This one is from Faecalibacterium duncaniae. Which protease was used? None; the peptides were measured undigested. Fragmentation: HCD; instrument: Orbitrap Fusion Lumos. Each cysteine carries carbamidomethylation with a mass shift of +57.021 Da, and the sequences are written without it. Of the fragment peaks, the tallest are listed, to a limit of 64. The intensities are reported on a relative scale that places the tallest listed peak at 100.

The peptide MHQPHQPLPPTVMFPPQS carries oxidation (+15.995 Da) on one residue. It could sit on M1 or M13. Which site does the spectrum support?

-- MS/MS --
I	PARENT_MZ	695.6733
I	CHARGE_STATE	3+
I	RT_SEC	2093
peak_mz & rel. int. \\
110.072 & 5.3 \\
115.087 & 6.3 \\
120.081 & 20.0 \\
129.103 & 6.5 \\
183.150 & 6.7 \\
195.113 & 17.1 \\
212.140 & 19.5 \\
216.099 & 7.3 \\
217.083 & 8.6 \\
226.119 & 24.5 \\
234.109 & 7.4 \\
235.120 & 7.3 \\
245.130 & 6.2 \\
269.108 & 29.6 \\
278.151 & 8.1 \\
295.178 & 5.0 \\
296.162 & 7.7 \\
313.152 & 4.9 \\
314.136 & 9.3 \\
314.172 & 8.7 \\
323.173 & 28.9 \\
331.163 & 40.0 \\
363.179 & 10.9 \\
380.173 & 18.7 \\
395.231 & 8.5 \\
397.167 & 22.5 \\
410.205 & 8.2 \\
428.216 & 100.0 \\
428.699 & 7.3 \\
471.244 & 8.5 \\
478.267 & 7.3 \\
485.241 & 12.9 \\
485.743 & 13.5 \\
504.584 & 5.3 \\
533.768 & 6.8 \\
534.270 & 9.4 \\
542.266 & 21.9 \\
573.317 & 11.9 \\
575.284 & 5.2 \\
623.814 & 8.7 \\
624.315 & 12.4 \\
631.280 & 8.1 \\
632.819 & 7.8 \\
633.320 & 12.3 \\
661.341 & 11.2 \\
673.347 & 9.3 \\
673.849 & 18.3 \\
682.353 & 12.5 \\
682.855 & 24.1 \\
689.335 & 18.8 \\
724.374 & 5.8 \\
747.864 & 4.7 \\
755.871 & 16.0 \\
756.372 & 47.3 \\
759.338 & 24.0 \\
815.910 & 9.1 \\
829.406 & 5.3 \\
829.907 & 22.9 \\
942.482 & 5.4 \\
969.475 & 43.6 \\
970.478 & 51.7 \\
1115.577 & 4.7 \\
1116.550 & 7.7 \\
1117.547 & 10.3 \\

MHQPHQPLPPTVM(+15.99)FPPQS, modified at M13. It is M13, and not M1, that fits b2 at 269.108, b3 at 397.167 and b6 at 759.338.

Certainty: 0.99
Annotation: y2 at 234.109 | y3 at 331.163 | y4 at 428.216 | y5 at 575.284 | y10 at 1116.550 | b2 at 269.108 | b3 at 397.167 | b5 at 631.280 | b6 at 759.338 | b6 2+ at 380.173 | b7 2+ at 428.699 | b8 at 969.475 | b8 2+ at 485.241 | b9 2+ at 533.768 | b11 2+ at 632.819 | b12 2+ at 682.353 | b13 2+ at 755.871 | b14 2+ at 829.406 | y2-H2O at 216.099 | y2-NH3 at 217.083 | y3-H2O at 313.152 | y3-NH3 at 314.136 | y4-H2O at 410.205 | b11-H2O 2+ at 623.814 | b12-H2O 2+ at 673.347 | int. PP at 195.113 | int. QP at 226.119 | int. PH at 235.120 | int. FP at 245.130 | int. PPT-H2O at 278.151 | int. PPT at 296.162 | int. PPQ at 323.173 | int. HQP at 363.179 | int. PPTV at 395.231 | int. PPTVM(+15.99) at 542.266 | int. PHQPL at 573.317 | int. PPTVM(+15.99)F at 689.335 | immonium H at 110.072 | immonium F at 120.081 | b8 2+ M+1 at 485.743 | b11-H2O 2+ M+1 at 624.315 | b8 M+1 at 970.478 | y10 M+1 at 1117.547